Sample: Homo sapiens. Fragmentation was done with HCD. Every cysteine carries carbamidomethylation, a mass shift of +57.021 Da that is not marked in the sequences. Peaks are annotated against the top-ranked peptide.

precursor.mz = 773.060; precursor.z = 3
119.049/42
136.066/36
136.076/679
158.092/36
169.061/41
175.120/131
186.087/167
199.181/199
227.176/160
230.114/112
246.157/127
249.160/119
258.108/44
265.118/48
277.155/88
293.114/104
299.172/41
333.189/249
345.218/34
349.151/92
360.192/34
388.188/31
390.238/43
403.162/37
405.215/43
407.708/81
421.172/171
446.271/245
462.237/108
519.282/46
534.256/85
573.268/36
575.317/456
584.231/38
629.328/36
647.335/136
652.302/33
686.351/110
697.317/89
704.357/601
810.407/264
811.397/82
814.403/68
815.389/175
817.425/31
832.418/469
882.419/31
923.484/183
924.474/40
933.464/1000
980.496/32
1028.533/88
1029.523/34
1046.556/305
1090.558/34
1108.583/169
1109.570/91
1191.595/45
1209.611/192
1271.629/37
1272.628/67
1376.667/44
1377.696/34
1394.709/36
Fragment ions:
mz,ion
175.120,y1 +R
246.157,y2 +A
333.189,y3 +S
446.271,y4 +L
575.317,y5 +E
704.357,y6 +E
832.418,y7 +Q
933.464,y8 +T
1046.556,y9 +L
1209.611,y10 +Y
1394.709,y12 +GQ
227.176,b2 +LL
390.238,b3 +Y
519.282,b4 +E
647.335,b5 +Q
810.407,b6 +Y
923.484,b7 +I
980.496,b8 +G
1108.583,b9 +Q
1271.629,b10 +Y
158.092,y1-NH3
686.351,y6-H2O
814.403,y7-H2O
815.389,y7-NH3
407.708,y7-H2O++
1028.533,y9-H2O
1029.523,y9-NH3
1191.595,y10-H2O
1376.667,y12-H2O
629.328,b5-H2O
1090.558,b9-H2O
199.181,a2
186.087,int. GQ
230.114,int. TQ
249.160,int. LY-CO
258.108,int. EQ
265.118,int. YE-CO
277.155,int. LY
293.114,int. YE
299.172,int. IGQ
349.151,int. GQY
403.162,int. YEQ-H2O
405.215,int. QYI
421.172,int. YEQ
462.237,int. QYIG
534.256,int. LYEQ
584.231,int. YEQY
136.076,imm Y
Proposed sequence: LLYEQYIGQYLTQEELSAR, very strong, 99%
PTMs: none; Calculated mass: 2316.1638 Da; Matched intensity: 91%; Species: Homo sapiens; Residues whose order the peaks leave open: none